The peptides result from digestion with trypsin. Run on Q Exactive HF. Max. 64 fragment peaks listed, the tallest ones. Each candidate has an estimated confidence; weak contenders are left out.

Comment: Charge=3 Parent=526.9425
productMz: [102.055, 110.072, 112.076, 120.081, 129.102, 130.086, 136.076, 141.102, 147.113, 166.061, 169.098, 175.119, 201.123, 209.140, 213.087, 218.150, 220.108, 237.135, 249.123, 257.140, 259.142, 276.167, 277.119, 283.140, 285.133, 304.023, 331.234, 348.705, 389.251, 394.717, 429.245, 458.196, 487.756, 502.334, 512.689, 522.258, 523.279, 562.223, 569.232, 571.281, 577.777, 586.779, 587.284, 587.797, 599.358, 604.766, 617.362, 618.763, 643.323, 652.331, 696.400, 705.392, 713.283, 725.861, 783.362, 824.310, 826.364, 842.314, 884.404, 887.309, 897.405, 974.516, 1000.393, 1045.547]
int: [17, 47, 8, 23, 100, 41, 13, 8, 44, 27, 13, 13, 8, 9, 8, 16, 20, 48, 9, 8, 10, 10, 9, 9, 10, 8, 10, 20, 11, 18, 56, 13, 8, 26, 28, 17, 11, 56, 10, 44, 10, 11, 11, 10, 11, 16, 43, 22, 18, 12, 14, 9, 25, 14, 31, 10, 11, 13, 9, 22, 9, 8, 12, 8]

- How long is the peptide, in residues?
  Length: 13 residues.

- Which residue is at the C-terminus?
  The residue is arginine (R).

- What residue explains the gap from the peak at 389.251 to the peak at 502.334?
  The two peaks differ by 113.083; this matches leucine or isoleucine (L/I), residue mass 113.084.

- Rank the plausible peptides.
  KFEEANDKDLITR (99%)

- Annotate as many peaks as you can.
  immonium E 102.055; immonium F 120.081; y1+ 175.119; b2-NH3+ 259.142; b2+ 276.167; y3+ 389.251; y4+ 502.334; y9++ 523.279; b10-H2O++ 586.779; b5-H2O+ 587.284; y10++ 587.797; y5-H2O+ 599.358; y5+ 617.362; b11-H2O++ 643.323; b11++ 652.331; y12++ 725.861; y8+ 974.516; y9+ 1045.547